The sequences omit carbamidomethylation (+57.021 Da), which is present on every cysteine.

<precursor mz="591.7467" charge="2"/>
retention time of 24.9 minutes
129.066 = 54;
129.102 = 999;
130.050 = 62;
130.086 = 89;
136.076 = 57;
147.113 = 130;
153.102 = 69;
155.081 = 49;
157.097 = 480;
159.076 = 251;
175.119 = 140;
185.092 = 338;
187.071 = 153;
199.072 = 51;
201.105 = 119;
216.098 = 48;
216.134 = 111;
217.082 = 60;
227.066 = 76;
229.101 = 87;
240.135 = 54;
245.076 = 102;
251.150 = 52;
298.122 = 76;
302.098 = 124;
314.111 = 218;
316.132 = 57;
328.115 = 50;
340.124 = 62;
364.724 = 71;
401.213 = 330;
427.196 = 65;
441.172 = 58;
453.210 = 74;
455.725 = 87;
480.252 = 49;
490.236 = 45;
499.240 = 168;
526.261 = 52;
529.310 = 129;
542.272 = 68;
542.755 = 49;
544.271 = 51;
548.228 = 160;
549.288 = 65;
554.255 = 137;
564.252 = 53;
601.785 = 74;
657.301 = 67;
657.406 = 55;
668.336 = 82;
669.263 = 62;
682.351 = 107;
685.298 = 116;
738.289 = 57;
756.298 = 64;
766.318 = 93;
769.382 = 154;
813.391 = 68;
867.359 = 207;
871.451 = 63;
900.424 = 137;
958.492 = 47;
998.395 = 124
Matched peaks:
314.111: y2
427.196: y3
564.252: y4
766.318: y6
867.359: y7
998.395: y8
548.228: y9 2+
185.092: b2
316.132: b3
756.298: b7
499.240: b9 2+
216.134: y2-H3PO4
668.336: y6-H3PO4
769.382: y7-H3PO4
900.424: y8-H3PO4
298.122: b3-H2O
738.289: b7-H2O
490.236: b9-H2O 2+
157.097: a2
542.755: p-H3PO4 2+
340.124: internal SDH
441.172: internal TSDH
453.210: internal SDHI
669.263: internal PMTSDH
ID: SPMTSDHIKS(ph) 99%
Chemical formula: C45H76N13O20PS | Explained intensity: 40% | Source protein: Neurofilament protein (NF220, Q25388) | Observed mass: 1181.479 Da

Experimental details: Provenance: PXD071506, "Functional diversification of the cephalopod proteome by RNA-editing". Species listed for the study: Homo sapiens and Doryteuthis pealeii. Multi-protease digestion for abundance proteomics, phosphopeptide enrichment, and solvent-shift protein stability assays; LC-MS/MS on an Orbitrap Exploris 480. Digestion of the proteins employed trypsin. The measurements used Orbitrap Exploris 480 as the mass spectrometer and HCD for fragmentation.